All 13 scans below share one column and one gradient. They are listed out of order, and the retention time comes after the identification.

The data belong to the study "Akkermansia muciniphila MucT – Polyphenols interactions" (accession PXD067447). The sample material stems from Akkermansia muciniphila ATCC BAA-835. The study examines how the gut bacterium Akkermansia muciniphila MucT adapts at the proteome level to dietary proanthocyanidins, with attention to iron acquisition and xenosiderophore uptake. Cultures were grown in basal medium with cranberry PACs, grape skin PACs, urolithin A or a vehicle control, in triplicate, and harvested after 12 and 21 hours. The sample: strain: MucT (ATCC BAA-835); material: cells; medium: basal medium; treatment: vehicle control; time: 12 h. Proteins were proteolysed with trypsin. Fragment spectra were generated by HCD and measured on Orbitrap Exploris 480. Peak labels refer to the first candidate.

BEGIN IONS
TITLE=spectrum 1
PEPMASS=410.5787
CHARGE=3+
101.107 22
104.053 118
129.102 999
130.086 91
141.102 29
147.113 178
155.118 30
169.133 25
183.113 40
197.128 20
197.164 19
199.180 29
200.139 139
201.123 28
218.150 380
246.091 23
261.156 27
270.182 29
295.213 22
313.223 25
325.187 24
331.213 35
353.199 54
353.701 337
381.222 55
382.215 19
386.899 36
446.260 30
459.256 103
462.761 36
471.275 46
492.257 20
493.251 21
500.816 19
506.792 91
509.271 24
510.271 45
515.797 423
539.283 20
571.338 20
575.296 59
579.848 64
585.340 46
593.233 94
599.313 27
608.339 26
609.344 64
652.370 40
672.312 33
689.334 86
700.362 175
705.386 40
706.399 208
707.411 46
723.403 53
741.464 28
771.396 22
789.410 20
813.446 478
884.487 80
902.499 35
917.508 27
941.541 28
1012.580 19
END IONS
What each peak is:
147.113  y1 +K
218.150  y2 +A
446.260  y4 +LD
917.508  y8
459.256  y8++
515.797  y9++ +L
579.848  y10++ +K
386.899  y10+++
200.139  b2 +AK
313.223  b3 +L
1012.580  b9
506.792  b9++
129.102  y1-H2O
130.086  y1-NH3
201.123  y2-NH3
700.362  y6-NH3
571.338  y10-NH3++
183.113  b2-NH3
295.213  b3-H2O
101.107  imm K
Peptide candidates:
#1 AKLTVRDLDAK 99%
RT (min): 13.0

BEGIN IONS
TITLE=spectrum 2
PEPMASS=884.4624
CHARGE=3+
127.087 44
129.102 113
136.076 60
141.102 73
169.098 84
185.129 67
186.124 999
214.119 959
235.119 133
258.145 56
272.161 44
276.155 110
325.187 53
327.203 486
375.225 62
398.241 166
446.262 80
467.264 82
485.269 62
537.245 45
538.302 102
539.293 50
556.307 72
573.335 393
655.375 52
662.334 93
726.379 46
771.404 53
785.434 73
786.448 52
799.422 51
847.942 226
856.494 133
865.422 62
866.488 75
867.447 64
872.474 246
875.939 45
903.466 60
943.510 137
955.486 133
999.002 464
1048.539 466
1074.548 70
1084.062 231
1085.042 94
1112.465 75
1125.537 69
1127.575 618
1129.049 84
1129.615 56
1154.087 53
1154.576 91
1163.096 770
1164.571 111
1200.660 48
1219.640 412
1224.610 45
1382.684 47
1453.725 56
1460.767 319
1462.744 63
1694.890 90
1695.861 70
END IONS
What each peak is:
276.155  y2 +EK
375.225  y3 +V
446.262  y4 +A
662.334  y6 +SE
872.474  y8 +PI
943.510  y9 +A
1129.615  y11 +SV
1200.660  y12 +A
1460.767  y14 +PY
799.422  y15++ +H
1694.890  y16 +P
847.942  y16++
955.486  y18++ +SQ
999.002  y19++ +S
1048.539  y20++ +V
1084.062  y21++ +A
1127.575  y22++ +S
1163.096  y23++ +A
1219.640  y24++ +I
214.119  b2 +NV
327.203  b3 +I
398.241  b4 +A
485.269  b5 +S
556.307  b6 +A
655.375  b7 +V
726.379  b14++
129.102  y1-H2O
258.145  y2-H2O
903.466  y17-NH3++
1154.087  y23-H2O++
1154.576  y23-NH3++
467.264  b5-H2O
538.302  b6-H2O
539.293  b6-NH3
186.124  a2
141.102  internal-AP-CO
169.098  internal-AP
185.129  internal-IA
235.119  internal-PH
272.161  internal-IAS
136.076  imm Y
Peptide candidates:
#1 NVIASAVSSQPHPYASVAPISEAVEK 99%
RT (min): 29.1

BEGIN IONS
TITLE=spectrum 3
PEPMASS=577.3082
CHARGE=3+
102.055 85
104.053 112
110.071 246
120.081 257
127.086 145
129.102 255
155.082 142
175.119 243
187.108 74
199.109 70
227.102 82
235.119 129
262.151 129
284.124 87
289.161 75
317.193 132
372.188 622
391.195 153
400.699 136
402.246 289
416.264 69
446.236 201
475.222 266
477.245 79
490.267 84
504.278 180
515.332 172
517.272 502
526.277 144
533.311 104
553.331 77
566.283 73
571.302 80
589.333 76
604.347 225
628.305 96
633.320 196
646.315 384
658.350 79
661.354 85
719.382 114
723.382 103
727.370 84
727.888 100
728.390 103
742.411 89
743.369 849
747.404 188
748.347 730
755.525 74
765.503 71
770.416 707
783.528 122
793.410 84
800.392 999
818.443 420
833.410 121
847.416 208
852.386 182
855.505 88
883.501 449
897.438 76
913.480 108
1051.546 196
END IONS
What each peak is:
175.119  y1 +R
262.151  y2 +S
391.195  y3 +E
504.278  y4 +L
633.320  y5 +E
748.347  y6 +D
847.416  y7 +V
770.416  b8
883.501  b9 +L
661.354  b13-H2O++
855.505  a9
571.302  parent-H2O+++
102.055  imm E
Peptide candidates:
#1 IVRTGGGELVDELESR 99%
Likely co-fragmented peptide: KGQYVFMNTRPVEDQLINR [z=4] - y2 289.161, y3 402.246, b4 477.245, y4 515.332, b6 723.382
RT (min): 27.2

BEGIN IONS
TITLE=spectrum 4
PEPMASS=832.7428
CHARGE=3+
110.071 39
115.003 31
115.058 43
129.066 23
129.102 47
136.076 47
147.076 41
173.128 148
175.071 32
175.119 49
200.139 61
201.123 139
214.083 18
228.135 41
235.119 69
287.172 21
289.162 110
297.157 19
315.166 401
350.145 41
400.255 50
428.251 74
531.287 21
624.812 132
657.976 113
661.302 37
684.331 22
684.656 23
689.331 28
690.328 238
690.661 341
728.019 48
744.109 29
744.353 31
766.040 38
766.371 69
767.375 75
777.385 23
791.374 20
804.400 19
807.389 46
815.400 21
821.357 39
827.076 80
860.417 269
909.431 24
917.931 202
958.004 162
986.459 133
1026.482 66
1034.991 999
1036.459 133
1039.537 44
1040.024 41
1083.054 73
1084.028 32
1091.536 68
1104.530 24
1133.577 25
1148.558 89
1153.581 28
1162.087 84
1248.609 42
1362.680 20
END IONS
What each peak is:
175.119  y1 +R
289.162  y2 +N
531.287  y4 +IE
791.374  y6 +ME
689.331  y11++
767.375  y13++ +GV
860.417  y14++ +W
917.931  y15++ +D
986.459  y16++ +H
1034.991  y17++ +P
1091.536  y18++ +L
728.019  y18+++
1148.558  y19++ +N
766.040  y19+++
201.123  b2 +SL
315.166  b3 +N
428.251  b4 +L
777.385  b7 +PHD
1248.609  b11
624.812  b11++
1104.530  b19++
1026.482  y17-NH3++
297.157  b3-H2O
766.371  b14-H2O++
173.128  a2
287.172  a3
400.255  a4
827.076  parent-NH3+++
200.139  internal-LN-CO
228.135  internal-LN
235.119  internal-PH
350.145  internal-PHD
110.071  imm H
Peptide candidates:
#1 SLNLPHDWGVEGPFRMEIENR 99%
RT (min): 36.2

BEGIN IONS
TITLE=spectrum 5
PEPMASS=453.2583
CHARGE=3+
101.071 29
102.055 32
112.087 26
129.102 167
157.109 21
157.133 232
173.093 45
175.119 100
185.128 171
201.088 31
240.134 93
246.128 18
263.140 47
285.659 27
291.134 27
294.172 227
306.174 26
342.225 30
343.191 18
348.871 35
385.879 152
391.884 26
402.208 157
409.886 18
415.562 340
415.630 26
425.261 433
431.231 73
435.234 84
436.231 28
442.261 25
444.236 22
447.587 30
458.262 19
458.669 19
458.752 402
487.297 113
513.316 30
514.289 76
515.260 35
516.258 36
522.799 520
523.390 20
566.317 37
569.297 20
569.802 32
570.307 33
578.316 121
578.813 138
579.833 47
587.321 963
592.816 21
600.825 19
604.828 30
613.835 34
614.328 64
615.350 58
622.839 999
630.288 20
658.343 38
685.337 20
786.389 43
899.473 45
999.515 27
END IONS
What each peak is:
175.119  y1 +R
294.172  y4++ +QQR
402.208  y6++ +TD
458.752  y7++ +L
522.799  y8++ +K
348.871  y8+++
587.321  y9++ +E
391.884  y9+++
622.839  y10++ +A
415.562  y10+++
185.128  b2 +LA
442.261  b4 +EK
157.109  y1-H2O
570.307  y4-NH3
285.659  y4-NH3++
685.337  y5-NH3
786.389  y6-NH3
514.289  y8-NH3++
578.316  y9-H2O++
613.835  y10-H2O++
614.328  y10-NH3++
157.133  a2
173.093  internal-AE-CO
201.088  internal-AE
458.262  internal-KLTD
101.071  imm Q
102.055  imm E
112.087  imm R-NH3
578.813  y9-H2O++ 13C
Peptide candidates:
#1 LAEKLTDQQRR 99%
RT (min): 8.6

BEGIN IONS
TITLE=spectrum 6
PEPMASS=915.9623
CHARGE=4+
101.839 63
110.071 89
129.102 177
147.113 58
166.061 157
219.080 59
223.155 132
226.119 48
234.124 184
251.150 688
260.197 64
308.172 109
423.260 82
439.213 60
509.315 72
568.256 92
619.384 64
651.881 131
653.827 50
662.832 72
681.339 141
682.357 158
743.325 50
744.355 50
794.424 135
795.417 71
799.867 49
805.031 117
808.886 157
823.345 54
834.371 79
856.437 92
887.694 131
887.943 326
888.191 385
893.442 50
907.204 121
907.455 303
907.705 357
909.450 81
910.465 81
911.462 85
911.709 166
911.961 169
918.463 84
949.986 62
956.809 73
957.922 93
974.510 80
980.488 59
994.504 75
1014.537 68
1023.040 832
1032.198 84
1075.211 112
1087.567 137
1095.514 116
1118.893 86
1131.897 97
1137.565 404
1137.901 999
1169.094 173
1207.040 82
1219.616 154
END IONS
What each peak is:
147.113  y1 +K
260.197  y2 +L
423.260  y3 +Y
619.384  y5 +PV
509.315  y8++ +RKN
651.881  y11++ +LGD
974.510  y18++
1023.040  y19++ +P
682.357  y19+++
1087.567  y20++ +E
1169.094  y21++ +Y
1219.616  y22++ +T
1137.565  y31+++
887.694  y32++++ +H
251.150  b2 +LH
308.172  b3 +G
439.213  b4 +M
568.256  b5 +E
681.339  b6 +L
794.424  b7 +I
909.450  b8 +D
980.488  b9 +A
1095.514  b10 +D
662.832  b12++ +KT
808.886  b14++ +YE
129.102  y1-H2O
653.827  b12-H2O++
223.155  a2
911.462  parent-H2O++++
911.709  parent-NH3++++
226.119  internal-PGA
110.071  imm H
887.943  y32++++ 13C
888.191  y32++++ 13C2
911.961  parent-NH3++++ 13C
1137.901  y31+++ 13C
Peptide candidates:
#1 LHGMELIDADKTYEPGAEVSSDLGDRKNPVYLK 99%
RT (min): 28.2

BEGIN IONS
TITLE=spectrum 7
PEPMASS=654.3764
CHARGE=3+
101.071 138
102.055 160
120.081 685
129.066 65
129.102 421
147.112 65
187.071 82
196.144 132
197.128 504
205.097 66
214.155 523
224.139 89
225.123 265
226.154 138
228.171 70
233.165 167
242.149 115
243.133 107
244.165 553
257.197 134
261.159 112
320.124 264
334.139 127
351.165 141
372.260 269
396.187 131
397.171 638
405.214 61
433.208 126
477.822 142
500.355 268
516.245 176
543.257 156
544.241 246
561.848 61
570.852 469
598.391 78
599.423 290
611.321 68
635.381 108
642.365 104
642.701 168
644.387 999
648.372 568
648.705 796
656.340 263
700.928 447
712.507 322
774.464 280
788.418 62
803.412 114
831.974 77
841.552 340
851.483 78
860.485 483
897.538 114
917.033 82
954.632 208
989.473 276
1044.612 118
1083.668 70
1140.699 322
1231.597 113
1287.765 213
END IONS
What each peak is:
147.112  y1 +K
244.165  y2 +P
372.260  y3 +K
500.355  y4 +K
599.423  y5 +V
712.507  y6 +L
841.552  y7 +E
954.632  y8 +L
477.822  y8++
1083.668  y9 +E
1140.699  y10 +G
570.852  y10++
1287.765  y11 +F
644.387  y11++
700.928  y12++ +L
774.464  y13++ +F
831.974  y14++ +D
860.485  y15++ +G
917.033  y16++ +L
242.149  b2 +QL
129.102  y1-H2O
226.154  y2-H2O
561.848  y10-H2O++
635.381  y11-H2O++
851.483  y15-H2O++
224.139  b2-H2O
225.123  b2-NH3
396.187  b4-H2O
397.171  b4-NH3
543.257  b5-H2O
544.241  b5-NH3
656.340  b6-H2O
803.412  b7-H2O
989.473  b9-H2O
1231.597  b11-H2O
101.071  a1
214.155  a2
648.372  parent-H2O+++
648.705  parent-NH3+++
187.071  internal-GE
205.097  internal-FG
228.171  internal-VK
233.165  internal-FL-CO
243.133  internal-EL
257.197  internal-KK
261.159  internal-FL
320.124  internal-GDF
334.139  internal-FGE
433.208  internal-LGDF
102.055  imm E
120.081  imm F
Peptide candidates:
#1 QLGDFLFGELELVKKPK 99%
RT (min): 42.1

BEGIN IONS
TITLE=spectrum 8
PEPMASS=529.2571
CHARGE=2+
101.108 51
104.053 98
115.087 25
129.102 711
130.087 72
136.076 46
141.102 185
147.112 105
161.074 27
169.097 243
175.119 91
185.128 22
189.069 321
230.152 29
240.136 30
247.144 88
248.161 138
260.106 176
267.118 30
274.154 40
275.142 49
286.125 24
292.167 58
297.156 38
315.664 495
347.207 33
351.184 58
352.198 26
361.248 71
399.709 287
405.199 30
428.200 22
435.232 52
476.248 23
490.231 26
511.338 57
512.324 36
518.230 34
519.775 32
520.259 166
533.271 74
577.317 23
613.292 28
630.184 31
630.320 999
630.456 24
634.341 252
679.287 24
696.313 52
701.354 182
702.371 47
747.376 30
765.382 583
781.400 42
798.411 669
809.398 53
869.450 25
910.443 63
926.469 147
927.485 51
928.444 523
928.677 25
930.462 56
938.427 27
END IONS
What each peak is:
175.119  y1 +R
347.207  y3 +AT
476.248  y4 +E
533.271  y5 +G
630.320  y6 +P
315.664  y6++
701.354  y7 +A
351.184  y7++
798.411  y8 +P
399.709  y8++
869.450  y9 +A
435.232  y9++
926.469  y10 +G
189.069  b2 +MG
260.106  b3 +A
428.200  b5 +PA
613.292  y6-NH3
161.074  a2
520.259  parent-H2O++
141.102  internal-AP-CO
169.097  internal-AP
240.136  internal-APA
297.156  internal-GAPA
104.053  imm M
Peptide candidates:
#1 MGAPAPGEATR 99%
Likely co-fragmented peptide: KYMGSELTK [z=2] - y1 147.112, y2 248.161, b2 292.167, y3 361.248, y5 577.317, y6 634.341, y7 765.382, y8 928.444
RT (min): 10.5

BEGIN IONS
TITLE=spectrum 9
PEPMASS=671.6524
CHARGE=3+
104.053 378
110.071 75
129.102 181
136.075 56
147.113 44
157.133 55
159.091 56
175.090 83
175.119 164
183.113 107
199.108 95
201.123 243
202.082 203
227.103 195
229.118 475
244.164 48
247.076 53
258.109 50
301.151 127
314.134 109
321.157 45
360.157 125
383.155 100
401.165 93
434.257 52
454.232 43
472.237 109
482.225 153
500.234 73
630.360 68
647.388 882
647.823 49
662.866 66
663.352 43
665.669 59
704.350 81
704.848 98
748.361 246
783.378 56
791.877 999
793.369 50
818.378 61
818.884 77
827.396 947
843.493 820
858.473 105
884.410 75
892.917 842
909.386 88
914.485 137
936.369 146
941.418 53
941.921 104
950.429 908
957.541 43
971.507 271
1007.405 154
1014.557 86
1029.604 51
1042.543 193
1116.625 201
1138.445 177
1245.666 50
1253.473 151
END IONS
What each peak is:
175.119  y1 +R
647.388  y5
647.823  y10++
704.848  y11++ +N
748.361  y12++ +S
791.877  y13++ +S
827.396  y14++ +A
892.917  y15++ +M
950.429  y16++ +D
229.118  b2 +ID
360.157  b3 +M
321.157  y2-NH3
630.360  y5-NH3
818.884  y14-NH3++
884.410  y15-NH3++
941.418  y16-H2O++
941.921  y16-NH3++
201.123  a2
202.082  internal-SN
247.076  internal-DM
104.053  imm M
136.075  imm Y
Peptide candidates:
#1 IDMASSNMNMRDPVLYR 99%
RT (min): 28.0

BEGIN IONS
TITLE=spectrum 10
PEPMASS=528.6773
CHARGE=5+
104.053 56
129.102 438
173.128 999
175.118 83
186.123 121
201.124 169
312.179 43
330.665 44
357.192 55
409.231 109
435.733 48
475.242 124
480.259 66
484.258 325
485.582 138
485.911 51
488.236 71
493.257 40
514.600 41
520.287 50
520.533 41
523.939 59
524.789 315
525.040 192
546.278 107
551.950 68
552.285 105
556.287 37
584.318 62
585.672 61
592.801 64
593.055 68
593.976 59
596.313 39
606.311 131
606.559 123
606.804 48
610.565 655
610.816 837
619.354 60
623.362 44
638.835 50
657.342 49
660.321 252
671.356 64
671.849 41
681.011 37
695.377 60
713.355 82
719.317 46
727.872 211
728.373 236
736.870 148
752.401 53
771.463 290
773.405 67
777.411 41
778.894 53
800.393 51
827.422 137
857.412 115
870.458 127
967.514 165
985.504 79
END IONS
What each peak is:
175.118  y1 +R
312.179  y2 +H
475.242  y3 +Y
546.278  y4 +A
660.321  y5 +N
330.665  y5++
773.405  y6 +L
870.458  y7 +P
435.733  y7++
967.514  y8 +P
484.258  y8++
727.872  y12++
485.582  y12+++
201.124  b2 +SL
173.128  a2
488.236  internal-PMKM
104.053  imm M
728.373  y12++ 13C
Peptide candidates:
#1 SLAERVQESGKPMKMPPLNAYHR 99%
RT (min): 21.7

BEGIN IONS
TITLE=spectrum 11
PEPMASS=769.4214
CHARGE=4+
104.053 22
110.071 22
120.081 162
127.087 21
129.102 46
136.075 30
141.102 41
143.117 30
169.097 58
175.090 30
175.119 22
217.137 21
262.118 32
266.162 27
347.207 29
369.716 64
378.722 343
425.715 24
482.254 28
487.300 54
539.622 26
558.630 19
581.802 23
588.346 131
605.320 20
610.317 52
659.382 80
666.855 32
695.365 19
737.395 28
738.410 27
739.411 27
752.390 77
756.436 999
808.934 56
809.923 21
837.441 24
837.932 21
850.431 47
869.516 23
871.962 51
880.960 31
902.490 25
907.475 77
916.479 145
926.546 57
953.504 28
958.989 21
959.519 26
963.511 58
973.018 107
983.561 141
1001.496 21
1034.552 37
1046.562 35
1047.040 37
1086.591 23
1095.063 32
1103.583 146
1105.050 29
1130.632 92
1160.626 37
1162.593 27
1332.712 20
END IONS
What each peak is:
175.119  y1 +R
487.300  y5
588.346  y6 +T
659.382  y7 +A
756.436  y8 +P
378.722  y8++
869.516  y9 +I
926.546  y10 +G
983.561  y11 +G
1130.632  y12 +F
266.162  b2 +HK
850.431  b7
425.715  b7++
963.511  b8 +I
482.254  b8++
1034.552  b9 +A
1162.593  b10 +Q
581.802  b10++
610.317  b11++ +G
1332.712  b12 +I
666.855  b12++
695.365  b13++ +G
752.390  b14++ +N
808.934  b15++ +I
539.622  b15+++
837.441  b16++ +G
558.630  b16+++
880.960  b17++ +S
916.479  b18++ +A
973.018  b19++ +L
1046.562  b20++ +F
1103.583  b22++ +GG
739.411  y8-NH3
369.716  y8-H2O++
871.962  b17-H2O++
907.475  b18-H2O++
1095.063  b22-NH3++
141.102  internal-PA-CO
169.097  internal-PA
262.118  internal-FGG
104.053  imm M
110.071  imm H
120.081  imm F
Peptide candidates:
#1 HKPNMELIAQGIGNIGSALFGGIPATGAIAR 99%
RT (min): 49.1

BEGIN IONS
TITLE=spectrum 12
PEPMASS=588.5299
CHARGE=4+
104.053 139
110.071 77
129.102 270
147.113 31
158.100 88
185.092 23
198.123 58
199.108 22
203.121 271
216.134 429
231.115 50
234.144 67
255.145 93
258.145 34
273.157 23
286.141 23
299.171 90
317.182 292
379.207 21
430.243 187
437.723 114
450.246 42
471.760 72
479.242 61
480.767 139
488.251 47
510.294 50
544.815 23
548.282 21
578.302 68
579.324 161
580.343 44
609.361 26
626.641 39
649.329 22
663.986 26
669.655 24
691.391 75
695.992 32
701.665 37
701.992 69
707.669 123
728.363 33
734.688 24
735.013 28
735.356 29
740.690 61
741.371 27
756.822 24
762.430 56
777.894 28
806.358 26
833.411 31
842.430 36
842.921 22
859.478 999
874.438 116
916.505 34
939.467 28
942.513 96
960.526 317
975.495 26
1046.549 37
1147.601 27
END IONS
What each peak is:
147.113  y1 +K
234.144  y2 +S
510.294  y4 +YL
609.361  y5 +V
1046.549  y8 +WNH
1147.601  y9 +T
728.363  y12++ +GNH
777.894  y13++ +V
842.430  y14++ +E
939.467  y16++ +GH
626.641  y16+++
669.655  y17+++ +E
707.669  y18+++ +N
740.690  y19+++ +V
231.115  b2 +MV
129.102  y1-H2O
216.134  y2-H2O
833.411  y14-H2O++
203.121  a2
286.141  internal-EVG
104.053  imm M
110.071  imm H
Peptide candidates:
#1 MVNEGHEVGNHTWNHVYLSK 99%
Likely co-fragmented peptide: SKTPALQAFGR [z=2] - b3 317.182, y3 379.207, y4 450.246, y5 578.302, y6 691.391, y7 762.430, y8 859.478, y9 960.526
RT (min): 18.5

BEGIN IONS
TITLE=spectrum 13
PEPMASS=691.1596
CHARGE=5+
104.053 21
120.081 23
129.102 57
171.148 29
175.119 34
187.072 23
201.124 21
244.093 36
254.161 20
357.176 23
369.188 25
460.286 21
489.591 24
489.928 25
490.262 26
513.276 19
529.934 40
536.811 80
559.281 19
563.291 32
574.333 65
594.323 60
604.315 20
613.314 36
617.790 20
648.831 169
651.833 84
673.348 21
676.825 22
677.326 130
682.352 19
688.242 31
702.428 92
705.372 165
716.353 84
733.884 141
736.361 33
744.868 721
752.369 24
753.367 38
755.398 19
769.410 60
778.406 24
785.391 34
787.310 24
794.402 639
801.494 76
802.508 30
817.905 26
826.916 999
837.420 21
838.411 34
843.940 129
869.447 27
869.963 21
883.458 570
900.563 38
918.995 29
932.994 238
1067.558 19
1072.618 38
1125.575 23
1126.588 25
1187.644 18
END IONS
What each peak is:
175.119  y1 +R
460.286  y4 +TLA
574.333  y5 +N
702.428  y6 +K
801.494  y7 +V
900.563  y8 +V
1072.618  y10 +GD
536.811  y10++
1187.644  y11 +D
594.323  y11++
651.833  y12++ +D
716.353  y13++ +E
744.868  y14++ +G
794.402  y15++ +V
529.934  y15+++
843.940  y16++ +V
254.161  b2 +RP
369.188  b3 +D
613.314  b10++
648.831  b11++ +A
705.372  b12++ +L
733.884  b13++ +G
489.591  b13+++
769.410  b14++ +A
513.276  b14+++
826.916  b15++ +D
883.458  b16++ +L
932.994  b17++ +V
736.361  y14-NH3++
785.391  y15-H2O++
604.315  b10-H2O++
817.905  b15-H2O++
187.072  internal-AD
244.093  internal-GAD
357.176  internal-LGAD
489.928  b13+++ 13C
490.262  b13+++ 13C2
Peptide candidates:
#1 RPDELRDELTALGADLVVGEDDGDVVKNTLAR 99%
RT (min): 44.5